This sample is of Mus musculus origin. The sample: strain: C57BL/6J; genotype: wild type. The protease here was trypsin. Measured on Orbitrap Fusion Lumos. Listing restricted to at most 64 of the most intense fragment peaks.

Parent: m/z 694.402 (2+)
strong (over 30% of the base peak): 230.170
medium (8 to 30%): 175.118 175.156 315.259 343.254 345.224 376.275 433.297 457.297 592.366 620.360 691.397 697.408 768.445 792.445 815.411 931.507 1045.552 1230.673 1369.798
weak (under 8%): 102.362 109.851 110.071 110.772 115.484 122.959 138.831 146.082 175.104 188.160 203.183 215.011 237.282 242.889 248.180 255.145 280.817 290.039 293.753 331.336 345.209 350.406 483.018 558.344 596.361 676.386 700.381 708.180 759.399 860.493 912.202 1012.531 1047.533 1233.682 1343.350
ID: (tmt)-LNYATYGK(tmt) (99%)
Mods: a TMT 6/10/11-plex tag on the N-terminus and a TMT 6/10/11-plex tag on K8
Molecular formula: C59[13C]8H104N12[15N]2O17
Monoisotopic mass: 1386.7913 Da
Protein match: tRNA selenocysteine 1-associated protein 1 (Trnau1ap, Q80VC6)
Observed mass: 1386.789 Da
Order not shown by the fragments: none
Annotated peaks:
- tag ion, 230.17
- a1, 315.26
- b1, 343.25
- y1, 376.28
- y2, 433.30
- b2, 457.30
- a3, 592.37
- y3, 596.36
- b3, 620.36
- b4, 691.40
- y4, 697.41
- y5, 768.45
- b5, 792.45
- y6, 931.51
- b7, 1012.53
- y7, 1045.55